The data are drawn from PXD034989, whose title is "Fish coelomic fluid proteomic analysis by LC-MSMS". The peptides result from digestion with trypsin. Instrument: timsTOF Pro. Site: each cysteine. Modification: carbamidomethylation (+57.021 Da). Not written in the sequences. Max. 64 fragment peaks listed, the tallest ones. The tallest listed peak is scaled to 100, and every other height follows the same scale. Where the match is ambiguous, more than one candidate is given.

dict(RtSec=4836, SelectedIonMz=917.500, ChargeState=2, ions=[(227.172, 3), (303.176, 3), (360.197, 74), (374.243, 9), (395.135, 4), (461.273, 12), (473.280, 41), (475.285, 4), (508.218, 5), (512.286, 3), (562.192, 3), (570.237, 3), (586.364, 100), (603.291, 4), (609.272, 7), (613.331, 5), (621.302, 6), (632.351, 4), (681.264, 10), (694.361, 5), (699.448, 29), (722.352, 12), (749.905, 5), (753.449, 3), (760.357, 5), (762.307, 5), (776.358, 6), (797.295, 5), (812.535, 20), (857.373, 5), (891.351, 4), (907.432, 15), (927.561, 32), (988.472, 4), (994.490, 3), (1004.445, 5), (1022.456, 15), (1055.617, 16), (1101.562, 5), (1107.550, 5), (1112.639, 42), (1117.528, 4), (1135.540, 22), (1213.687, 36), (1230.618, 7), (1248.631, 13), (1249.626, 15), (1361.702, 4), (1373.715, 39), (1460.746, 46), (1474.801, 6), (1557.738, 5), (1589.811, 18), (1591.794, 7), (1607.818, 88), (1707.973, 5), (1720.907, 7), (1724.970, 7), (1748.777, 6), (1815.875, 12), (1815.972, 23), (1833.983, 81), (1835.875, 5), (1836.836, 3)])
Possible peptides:
1) IIFSCTGQDLILIGQR	99%
Backbone bonds with an ion: 14 of 15
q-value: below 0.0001
Neutral mass: 1832.985 Da
Order not fixed by the main ion series: Q15-R16
Assigned peaks: {"303.176": "y2", "360.197": "y3", "473.280": "y4", "586.364": "y5", "699.448": "y6", "812.535": "y7", "927.561": "y8", "1055.617": "y9", "1112.639": "y10", "1213.687": "y11", "1373.715": "y12", "1460.746": "y13", "1607.818": "y14", "1720.907": "y15", "227.172": "b2", "374.243": "b3", "461.273": "b4", "621.302": "b5", "722.352": "b6", "907.432": "b8", "1022.456": "b9", "1135.540": "b10", "1248.631": "b11", "1361.702": "b12", "1474.801": "b13", "1589.811": "y14-H2O", "603.291": "b5-H2O", "1004.445": "b9-H2O", "1117.528": "b10-H2O", "1230.618": "b11-H2O", "694.361": "a6", "1107.550": "a10", "1833.983": "precursor", "395.135": "FSC internal", "508.218": "IFSC internal", "1249.626": "b11 M+1"}